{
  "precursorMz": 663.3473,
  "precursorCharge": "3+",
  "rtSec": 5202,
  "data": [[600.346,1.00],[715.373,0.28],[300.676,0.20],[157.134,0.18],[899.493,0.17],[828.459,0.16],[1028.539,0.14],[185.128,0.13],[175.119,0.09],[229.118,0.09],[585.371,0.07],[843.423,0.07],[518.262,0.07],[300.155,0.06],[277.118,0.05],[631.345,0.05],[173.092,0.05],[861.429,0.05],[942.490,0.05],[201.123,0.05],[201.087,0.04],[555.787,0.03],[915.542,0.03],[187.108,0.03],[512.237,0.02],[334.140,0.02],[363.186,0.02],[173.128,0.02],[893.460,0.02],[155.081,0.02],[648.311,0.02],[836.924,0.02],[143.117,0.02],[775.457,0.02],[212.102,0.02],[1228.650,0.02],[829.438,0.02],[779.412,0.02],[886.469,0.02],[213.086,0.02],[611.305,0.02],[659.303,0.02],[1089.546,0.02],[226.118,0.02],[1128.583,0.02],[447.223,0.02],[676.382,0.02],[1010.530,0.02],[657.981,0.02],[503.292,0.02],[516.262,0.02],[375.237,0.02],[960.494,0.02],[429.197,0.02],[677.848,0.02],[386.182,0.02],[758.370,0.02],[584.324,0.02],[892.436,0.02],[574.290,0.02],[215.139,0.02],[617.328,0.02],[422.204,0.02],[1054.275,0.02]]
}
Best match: ALFEGIETVEAIDPQTVR
P(correct): 99%
Modified residues: none; Calculated mass: 1987.0262 Da; Intensity explained: 83%; Source protein: Extracellular solute-binding protein, family 5 (Pden_0810, A1B078); Organism: Paracoccus denitrificans
What each peak is: y5 at 600.346, y6 at 715.373, y5++ at 300.676, a2 at 157.134, y8 at 899.493, y7 at 828.459, y9 at 1028.539, b2 at 185.128, y1 at 175.119, internal VE at 229.118, b8-H2O at 843.423, b5 at 518.262, internal EGI at 300.155, internal FE at 277.118, b6 at 631.345, internal EA-CO at 173.092, b8 at 861.429, b9-H2O at 942.490, internal TV at 201.123, internal EA at 201.087, y10-NH3++ at 555.787, internal FEG at 334.140, internal TV-CO at 173.128, y16-H2O++ at 893.460, y11 at 1228.650, internal DP at 213.086, b10 at 1089.546, internal PQ at 226.118, internal LFEG at 447.223, y9-H2O at 1010.530, y4 at 503.292, y3 at 375.237, b9 at 960.494, internal EGIE at 429.197

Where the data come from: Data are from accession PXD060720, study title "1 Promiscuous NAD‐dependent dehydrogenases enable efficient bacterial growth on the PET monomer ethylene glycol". Species of origin: Paracoccus denitrificans SD1. The study asks which enzymes let Paracoccus denitrificans grow on the PET monomer ethylene glycol. Label-free whole-cell proteomics compared cells grown on ethylene glycol with cells grown on glyoxylate, and also profiled laboratory-evolved strains grown on ethylene glycol. The sample: material: cells. Digestion was done with trypsin. Mass spectrometer Orbitrap Exploris 480, fragmentation HCD.